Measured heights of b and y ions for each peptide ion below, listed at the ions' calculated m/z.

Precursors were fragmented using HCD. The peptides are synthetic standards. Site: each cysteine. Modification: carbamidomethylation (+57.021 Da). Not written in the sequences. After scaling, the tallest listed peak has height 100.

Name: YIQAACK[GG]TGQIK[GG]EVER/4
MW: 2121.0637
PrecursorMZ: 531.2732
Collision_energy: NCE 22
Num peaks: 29
175.119 4 y1
277.155 23 b2
304.162 3 y2
387.709 8 y5^2
403.230 6 y3
405.213 8 b3
444.251 4 y6^2
472.592 3 y10^3
476.250 5 b4
508.280 1 y7^2
525.935 17 y11^3
532.273 100 y4
536.791 7 y8^2
547.287 4 b5
549.614 7 y12^3
573.293 18 y13^3
573.954 9 b13^3
587.315 17 y9^2
615.979 62 y14^3
618.296 4 b10^2
653.674 13 y15^3
674.838 13 b11^2
708.384 9 y10^2
774.410 7 y5
788.399 7 y11^2
823.918 4 y12^2
859.436 4 y13^2
860.428 2 b13^2
887.495 3 y6

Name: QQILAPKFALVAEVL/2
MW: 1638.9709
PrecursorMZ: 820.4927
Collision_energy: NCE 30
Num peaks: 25
132.102 25 y1
231.170 97 y2
257.124 100 b2
360.213 11 y3
370.208 67 b3
431.250 13 y4
483.293 33 b4
499.295 3 b9^2
530.318 3 y5
554.330 79 b5
555.837 13 b10^2
605.371 21 b11^2
640.890 24 b12^2
651.382 6 b6
705.411 30 b13^2
926.546 6 b8
997.583 11 b9
1086.656 24 y10
1110.667 21 b10
1157.693 13 y11
1209.735 16 b11
1270.777 6 y12
1280.772 14 b12
1383.861 13 y13
1409.815 33 b13

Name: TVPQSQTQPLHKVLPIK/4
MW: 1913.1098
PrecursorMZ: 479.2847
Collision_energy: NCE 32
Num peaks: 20
147.113 39 y1
201.123 67 b2
260.197 6 y2
348.902 2 y9^3
357.250 46 y3
417.782 29 y7^2
426.235 2 b4
470.334 14 y4
474.324 6 y8^2
522.850 85 y9^2
569.402 14 y5
572.005 100 y15^3
637.403 20 y11^2
697.497 22 y6
701.432 6 y12^2
744.948 52 y13^2
808.978 11 y14^2
834.556 24 y7
947.640 2 y8
1044.693 25 y9

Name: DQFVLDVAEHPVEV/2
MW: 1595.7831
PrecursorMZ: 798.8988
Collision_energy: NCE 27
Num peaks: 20
244.093 100 b2
391.161 89 b3
443.250 16 y4
490.230 35 b4
580.309 12 y5
603.314 9 b5
709.352 7 y6
718.341 6 b6
740.359 1 b13^2
780.389 30 y7
817.409 4 b7
879.457 14 y8
888.446 1 b8
994.484 44 y9
1017.489 2 b9
1107.568 80 y10
1154.548 4 b10
1206.636 31 y11
1350.669 4 b12
1353.705 23 y12

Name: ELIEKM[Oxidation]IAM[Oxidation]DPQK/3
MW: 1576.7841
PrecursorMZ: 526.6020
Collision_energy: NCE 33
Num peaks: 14
147.113 17 y1
243.134 28 b2
244.129 3 y4^2
275.171 3 y2
372.224 100 y3
487.251 17 y4
547.273 21 y9^2
611.794 21 y10^2
634.286 44 y5
668.336 16 y11^2
705.324 41 y6
760.391 2 b6
818.408 19 y7
965.443 12 y8

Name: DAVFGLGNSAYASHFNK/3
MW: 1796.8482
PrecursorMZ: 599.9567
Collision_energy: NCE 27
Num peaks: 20
147.113 8 y1
187.071 57 b2
261.156 6 y2
286.140 38 b3
408.224 8 y3
545.283 5 y4
569.767 9 y10^2
598.278 39 y11^2
632.315 11 y5
654.820 13 y12^2
683.331 68 y13^2
703.352 15 y6
756.865 100 y14^2
806.399 15 y15^2
866.416 22 y7
937.453 15 y8
1024.485 15 y9
1138.528 9 y10
1195.549 12 y11
1365.655 3 y13

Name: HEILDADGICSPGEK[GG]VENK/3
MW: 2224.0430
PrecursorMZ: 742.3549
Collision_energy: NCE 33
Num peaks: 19
147.113 45 y1
261.156 48 y2
267.109 30 b2
380.193 15 b3
390.198 10 y3
493.277 16 b4
507.764 47 y8^2
608.304 26 b5
679.341 23 b6
731.405 14 y5
794.368 24 b7
851.389 100 b8
917.469 27 y7
918.433 11 b16^2
964.473 37 b9
1014.521 79 y8
1101.553 29 y9
1211.536 12 b11
1261.584 23 y10

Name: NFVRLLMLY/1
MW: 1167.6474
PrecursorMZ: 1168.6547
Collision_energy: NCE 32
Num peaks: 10
262.119 73 b2
295.165 10 y2
361.187 70 b3
517.288 100 b4
630.372 21 b5
743.456 24 b6
808.475 19 y6
874.497 61 b7
907.543 16 y7
987.581 91 b8

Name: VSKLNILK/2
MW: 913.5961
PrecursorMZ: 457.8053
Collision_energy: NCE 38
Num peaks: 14
147.113 100 y1
187.108 21 b2
244.166 5 y4^2
260.197 48 y2
364.755 11 y6^2
373.281 14 y3
408.271 14 y7^2
428.287 9 b4
487.324 29 y4
542.330 20 b5
600.408 63 y5
655.414 10 b6
728.503 20 y6
815.535 43 y7